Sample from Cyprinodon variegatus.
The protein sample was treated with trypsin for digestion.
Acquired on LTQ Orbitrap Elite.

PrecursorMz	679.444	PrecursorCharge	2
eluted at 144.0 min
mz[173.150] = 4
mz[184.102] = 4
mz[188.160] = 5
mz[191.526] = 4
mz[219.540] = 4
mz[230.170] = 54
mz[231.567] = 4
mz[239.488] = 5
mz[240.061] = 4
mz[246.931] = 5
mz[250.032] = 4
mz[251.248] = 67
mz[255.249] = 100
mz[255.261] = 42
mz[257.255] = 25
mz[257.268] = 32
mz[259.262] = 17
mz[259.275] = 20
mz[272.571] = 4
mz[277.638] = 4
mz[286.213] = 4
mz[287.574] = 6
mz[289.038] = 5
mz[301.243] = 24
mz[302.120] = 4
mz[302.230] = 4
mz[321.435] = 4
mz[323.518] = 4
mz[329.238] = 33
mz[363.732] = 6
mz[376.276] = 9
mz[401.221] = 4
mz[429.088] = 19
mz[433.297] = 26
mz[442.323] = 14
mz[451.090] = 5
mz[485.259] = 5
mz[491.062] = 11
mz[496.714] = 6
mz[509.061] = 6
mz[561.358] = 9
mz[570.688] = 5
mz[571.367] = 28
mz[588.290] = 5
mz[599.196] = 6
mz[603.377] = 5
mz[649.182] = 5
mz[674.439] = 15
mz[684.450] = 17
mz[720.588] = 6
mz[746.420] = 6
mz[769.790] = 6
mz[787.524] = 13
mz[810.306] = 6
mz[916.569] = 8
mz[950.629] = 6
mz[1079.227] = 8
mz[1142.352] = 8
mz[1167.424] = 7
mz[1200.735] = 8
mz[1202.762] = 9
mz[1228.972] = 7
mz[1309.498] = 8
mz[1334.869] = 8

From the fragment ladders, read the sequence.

The neutral mass is 1356.873 Da for the 2+ precursor at m/z 679.444.

y ladder (C-terminus first), start = water + proton (19.018):
y1 376.276: +357.258 = K(+229.16)
y2 433.297: +57.021 = G
y3 561.358: +128.061 = Q
y4 674.439: +113.081 = L/I
y5 787.524: +113.085 = L/I
y6 916.569: +129.045 = E
Last y ion to MH+: 441.31 = tentatively L/I + V, after taking off the terminal +229.16, order unknown

With a proton (1.007) as the starting point, the b ladder from the N-terminus reads:
b1 329.238: +328.231 = V with the terminal +229.16
b2 442.323: +113.085 = L/I
b3 571.367: +129.044 = E
b4 684.450: +113.083 = L/I

So the match is (+229.16)-VLELLQGK(+229.16), and its mass works out to 1356.875 Da. The steps do not tell L from I, so the letters chosen there are not shown by the ladders.

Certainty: 99%
Matched peaks: 376.276 is y(1), 433.297 is y(2), 561.358 is y(3), 674.439 is y(4), 787.524 is y(5), 916.569 is y(6), 329.238 is b(1), 442.323 is b(2), 571.367 is b(3), 684.450 is b(4), 301.243 is a(1), 230.170 is intact tag